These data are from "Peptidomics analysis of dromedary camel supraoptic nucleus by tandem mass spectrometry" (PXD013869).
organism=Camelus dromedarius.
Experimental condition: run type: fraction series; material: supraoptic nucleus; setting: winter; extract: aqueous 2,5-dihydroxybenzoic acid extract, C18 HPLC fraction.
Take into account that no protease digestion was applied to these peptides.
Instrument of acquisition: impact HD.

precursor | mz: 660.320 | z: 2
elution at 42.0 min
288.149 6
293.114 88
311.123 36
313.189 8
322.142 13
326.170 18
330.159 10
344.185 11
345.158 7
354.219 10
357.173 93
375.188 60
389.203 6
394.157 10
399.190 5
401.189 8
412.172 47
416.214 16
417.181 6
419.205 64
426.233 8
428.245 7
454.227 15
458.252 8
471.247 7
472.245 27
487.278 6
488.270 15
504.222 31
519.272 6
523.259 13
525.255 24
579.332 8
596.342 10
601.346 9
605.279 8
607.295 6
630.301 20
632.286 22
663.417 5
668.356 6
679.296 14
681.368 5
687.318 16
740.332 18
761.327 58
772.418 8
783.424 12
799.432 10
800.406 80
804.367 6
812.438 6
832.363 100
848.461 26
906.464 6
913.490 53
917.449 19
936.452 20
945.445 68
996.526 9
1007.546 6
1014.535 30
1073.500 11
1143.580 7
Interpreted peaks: 288.149 b2; 313.189 int AIQ; 357.173 y3-H2O; 375.188 y3; 389.203 b3; 471.247 y4-NH3; 488.270 y4; 504.222 b4; 632.286 b5; 761.327 b6; 804.367 a7; 832.363 b7; 917.449 a8; 945.445 b8; 1073.500 b9
Likeliest peptide: RMTDQEAIQDL [99%]
Bond coverage: 8 of 10
Protein match: Nucleophosmin (Cadr_000025740, A0A5N4CL60)
Protein positions: 276-286
Order not fixed by the main ion series: R1-M2, D10-L11